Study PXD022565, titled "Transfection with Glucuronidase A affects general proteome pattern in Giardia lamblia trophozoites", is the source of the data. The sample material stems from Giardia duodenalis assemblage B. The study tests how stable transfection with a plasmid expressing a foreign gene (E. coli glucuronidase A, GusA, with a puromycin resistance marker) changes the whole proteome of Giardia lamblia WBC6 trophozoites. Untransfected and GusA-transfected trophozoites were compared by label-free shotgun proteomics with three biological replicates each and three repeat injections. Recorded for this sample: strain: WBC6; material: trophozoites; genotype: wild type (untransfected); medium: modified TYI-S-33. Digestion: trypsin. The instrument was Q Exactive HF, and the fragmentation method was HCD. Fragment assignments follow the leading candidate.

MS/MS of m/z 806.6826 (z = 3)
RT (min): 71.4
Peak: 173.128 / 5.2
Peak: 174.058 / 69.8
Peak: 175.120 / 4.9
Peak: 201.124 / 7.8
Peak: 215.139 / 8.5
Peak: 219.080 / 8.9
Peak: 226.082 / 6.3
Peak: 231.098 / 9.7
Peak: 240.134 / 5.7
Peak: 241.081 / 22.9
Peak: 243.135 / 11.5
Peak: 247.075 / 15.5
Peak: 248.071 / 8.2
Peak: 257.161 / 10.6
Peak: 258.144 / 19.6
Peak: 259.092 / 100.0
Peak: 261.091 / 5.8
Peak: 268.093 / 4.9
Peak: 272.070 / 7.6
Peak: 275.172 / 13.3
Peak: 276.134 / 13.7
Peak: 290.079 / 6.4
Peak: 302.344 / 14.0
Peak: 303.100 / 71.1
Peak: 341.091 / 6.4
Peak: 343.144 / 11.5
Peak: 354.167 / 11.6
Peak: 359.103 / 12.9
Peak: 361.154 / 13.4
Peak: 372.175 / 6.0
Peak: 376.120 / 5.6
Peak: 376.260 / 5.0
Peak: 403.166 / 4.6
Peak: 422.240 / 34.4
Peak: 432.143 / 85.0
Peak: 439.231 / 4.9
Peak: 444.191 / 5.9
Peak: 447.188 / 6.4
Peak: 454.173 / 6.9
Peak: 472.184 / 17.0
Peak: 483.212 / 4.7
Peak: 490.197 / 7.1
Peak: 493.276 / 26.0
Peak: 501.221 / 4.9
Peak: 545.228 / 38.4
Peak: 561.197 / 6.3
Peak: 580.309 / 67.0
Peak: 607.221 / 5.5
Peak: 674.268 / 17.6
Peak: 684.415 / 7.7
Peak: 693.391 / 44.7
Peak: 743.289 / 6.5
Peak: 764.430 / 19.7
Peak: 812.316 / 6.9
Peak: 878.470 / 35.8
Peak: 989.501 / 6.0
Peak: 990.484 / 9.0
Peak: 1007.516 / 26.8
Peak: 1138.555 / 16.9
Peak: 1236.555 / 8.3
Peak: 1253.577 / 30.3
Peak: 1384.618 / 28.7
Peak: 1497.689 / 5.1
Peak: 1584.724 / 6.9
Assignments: 275.172 -> y2, 422.240 -> y3, 493.276 -> y4, 580.309 -> y5, 693.391 -> y6, 764.430 -> y7, 878.470 -> y8, 1007.516 -> y9, 1138.555 -> y10, 1253.577 -> y11, 1384.618 -> y12, 1497.689 -> y13, 1584.724 -> y14, 174.058 -> b1, 303.100 -> b2, 432.143 -> b3, 545.228 -> b4, 674.268 -> b5, 257.161 -> y2-H2O, 258.144 -> y2-NH3, 989.501 -> y9-H2O, 990.484 -> y9-NH3, 1236.555 -> y11-NH3, 173.128 -> int. SL-CO, 201.124 -> int. SL, 215.139 -> int. EI-CO, 219.080 -> int. MD-CO, 231.098 -> int. EE-CO, 241.081 -> int. EE-H2O, 243.135 -> int. EI, 247.075 -> int. MD, 248.071 -> int. C(+57.02)S, 259.092 -> int. EE, 261.091 -> int. ME, 272.070 -> int. EC(+57.02)-H2O, 276.134 -> int. FQ, 290.079 -> int. EC(+57.02), 343.144 -> int. C(+57.02)SL-H2O, 354.167 -> int. EEI-H2O, 361.154 -> int. C(+57.02)SL, 372.175 -> int. EEI, 403.166 -> int. IEC(+57.02), 447.188 -> int. SLMD, 490.197 -> int. IEC(+57.02)S, 501.221 -> int. EEIE
Match: (+42.01)-MEEIEC(+57.02)SLMDMENALSAFQK
How sure: very strong, 99%
PTMs: acetylation on the N-terminus and carbamidomethylation on C6
Molecular formula: C100H160N24O37S4
Calculated monoisotopic mass: 2417.0259 Da
Backbone bonds with an ion: 18 of 19
Neutral mass: 2417.026 Da